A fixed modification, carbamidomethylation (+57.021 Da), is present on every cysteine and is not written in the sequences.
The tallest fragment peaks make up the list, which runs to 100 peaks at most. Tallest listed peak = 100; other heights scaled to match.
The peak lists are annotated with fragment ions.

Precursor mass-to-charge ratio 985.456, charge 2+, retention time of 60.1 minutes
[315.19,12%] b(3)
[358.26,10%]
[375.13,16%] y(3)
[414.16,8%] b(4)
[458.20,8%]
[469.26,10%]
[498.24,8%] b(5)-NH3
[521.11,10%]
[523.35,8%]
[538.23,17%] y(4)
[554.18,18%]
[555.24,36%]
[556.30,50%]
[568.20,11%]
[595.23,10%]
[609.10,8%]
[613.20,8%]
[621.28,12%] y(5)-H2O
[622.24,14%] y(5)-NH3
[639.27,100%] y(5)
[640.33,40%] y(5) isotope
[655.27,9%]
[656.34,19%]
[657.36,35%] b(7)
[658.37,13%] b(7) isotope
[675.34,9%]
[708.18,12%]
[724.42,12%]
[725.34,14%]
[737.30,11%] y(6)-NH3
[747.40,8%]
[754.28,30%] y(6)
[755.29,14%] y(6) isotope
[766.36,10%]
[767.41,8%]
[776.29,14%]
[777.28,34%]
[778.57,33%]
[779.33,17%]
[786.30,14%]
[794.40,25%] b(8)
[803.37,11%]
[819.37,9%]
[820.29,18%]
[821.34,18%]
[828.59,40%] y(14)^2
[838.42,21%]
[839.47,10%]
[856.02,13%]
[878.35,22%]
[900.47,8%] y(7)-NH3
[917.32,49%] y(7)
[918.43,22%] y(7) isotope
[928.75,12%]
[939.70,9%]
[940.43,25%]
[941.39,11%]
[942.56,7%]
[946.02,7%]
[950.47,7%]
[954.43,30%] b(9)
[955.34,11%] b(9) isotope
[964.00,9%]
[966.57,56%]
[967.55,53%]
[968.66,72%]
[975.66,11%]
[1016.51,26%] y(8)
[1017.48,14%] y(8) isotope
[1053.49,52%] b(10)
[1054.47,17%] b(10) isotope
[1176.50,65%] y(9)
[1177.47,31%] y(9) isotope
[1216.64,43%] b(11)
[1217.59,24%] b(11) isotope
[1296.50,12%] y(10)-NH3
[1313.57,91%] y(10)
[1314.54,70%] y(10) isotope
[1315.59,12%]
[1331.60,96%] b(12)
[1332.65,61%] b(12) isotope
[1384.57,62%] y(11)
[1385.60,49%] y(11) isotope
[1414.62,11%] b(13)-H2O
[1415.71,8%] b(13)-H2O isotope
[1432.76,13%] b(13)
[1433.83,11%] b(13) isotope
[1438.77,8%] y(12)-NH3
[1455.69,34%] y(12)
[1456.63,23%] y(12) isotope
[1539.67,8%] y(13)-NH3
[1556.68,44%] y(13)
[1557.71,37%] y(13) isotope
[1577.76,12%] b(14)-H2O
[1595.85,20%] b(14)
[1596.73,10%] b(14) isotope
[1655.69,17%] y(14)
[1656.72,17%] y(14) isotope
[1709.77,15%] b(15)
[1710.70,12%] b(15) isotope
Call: NTVVTAAHCVYDTYNNK
Confidence: 99%
Mods: only the fixed ones
Calculated monoisotopic mass: 1968.9000 Da
Intensity explained: 65%
Species: Thermaerobacillus caldiproteolyticus
Observed mass: 1968.897 Da
Stretches of unproven order: N1-V3, N16-K17

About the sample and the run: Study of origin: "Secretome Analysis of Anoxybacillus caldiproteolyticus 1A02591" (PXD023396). The sample analysed here came from Thermaerobacillus caldiproteolyticus. Experimental condition: strain: 1A02591; material: culture supernatant (secretome); medium: casein medium (0.3% casein, 0.2% yeast extract, artificial seawater, pH 7.5); time: 12 h growth at 55°C; extract: TCA/acetone precipitated proteins, trypsin digest; genome: JAEILW000000000. The peptides come from proteins digested with trypsin. The fragmentation method was CID, and the measurements were made on LTQ Orbitrap Elite. Low-resolution MS/MS; allow 0.5 m/z on fragment masses.